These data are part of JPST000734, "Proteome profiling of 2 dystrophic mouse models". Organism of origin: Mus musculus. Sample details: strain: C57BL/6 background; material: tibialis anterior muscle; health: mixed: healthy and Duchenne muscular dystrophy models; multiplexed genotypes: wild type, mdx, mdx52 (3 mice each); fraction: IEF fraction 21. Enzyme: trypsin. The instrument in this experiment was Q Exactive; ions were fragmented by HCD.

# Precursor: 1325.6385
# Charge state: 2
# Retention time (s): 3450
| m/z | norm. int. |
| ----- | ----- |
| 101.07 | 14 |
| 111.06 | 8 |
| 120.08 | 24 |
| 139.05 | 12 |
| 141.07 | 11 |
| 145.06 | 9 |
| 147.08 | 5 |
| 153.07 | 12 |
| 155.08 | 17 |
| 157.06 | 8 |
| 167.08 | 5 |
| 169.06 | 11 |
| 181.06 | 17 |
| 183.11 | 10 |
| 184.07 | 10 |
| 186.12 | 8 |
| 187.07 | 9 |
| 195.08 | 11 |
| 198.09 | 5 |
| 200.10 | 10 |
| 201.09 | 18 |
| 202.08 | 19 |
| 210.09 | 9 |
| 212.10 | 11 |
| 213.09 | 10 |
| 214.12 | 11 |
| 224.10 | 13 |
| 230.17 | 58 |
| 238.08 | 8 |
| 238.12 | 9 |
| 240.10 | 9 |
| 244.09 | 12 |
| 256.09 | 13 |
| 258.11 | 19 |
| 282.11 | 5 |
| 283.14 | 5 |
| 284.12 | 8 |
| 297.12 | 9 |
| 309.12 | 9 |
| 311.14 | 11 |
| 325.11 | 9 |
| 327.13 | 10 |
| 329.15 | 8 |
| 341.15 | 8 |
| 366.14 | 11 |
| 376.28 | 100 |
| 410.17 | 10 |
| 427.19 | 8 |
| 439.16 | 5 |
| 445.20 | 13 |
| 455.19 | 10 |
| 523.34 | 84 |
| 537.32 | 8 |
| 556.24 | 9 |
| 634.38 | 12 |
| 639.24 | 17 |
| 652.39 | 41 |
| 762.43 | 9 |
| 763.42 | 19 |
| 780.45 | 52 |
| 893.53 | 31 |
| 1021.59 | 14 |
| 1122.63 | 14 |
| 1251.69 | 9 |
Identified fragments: a_2 101.07, b_2-H2O 111.06, imm. F 120.08, internal-GS 145.06, internal-EG-H2O 169.06, internal-SN-H2O 184.07, internal-NV-CO 186.12, internal-EG 187.07, b_3 200.10, internal-AE 201.09, internal-SN 202.08, internal-NV 214.12, tag ion 230.17, internal-QE-H2O 240.10, internal-DQ 244.09, internal-QE 258.11, b_4-H2O 311.14, b_4 329.15, y_1 376.28, b_6-H2O 455.19, y_2 523.34, y_3-H2O 634.38, y_3 652.39, y_4-H2O 762.43, y_4-NH3 763.42, y_4 780.45, y_5 893.53, y_6 1021.59, y_7 1122.63
Sequence: AGAEGSSNVFSMFDQTQIQEFK(+229.16) [good]
Mass error: +1.5 ppm
Bonds covered: 9 of 21
From protein: Myosin regulatory light chain 11 (Myl11, P97457)
Protein's organism: Mus musculus
Observed mass: 2649.262 Da
Order not fixed by the main ion series: A1-A3, G5-Q15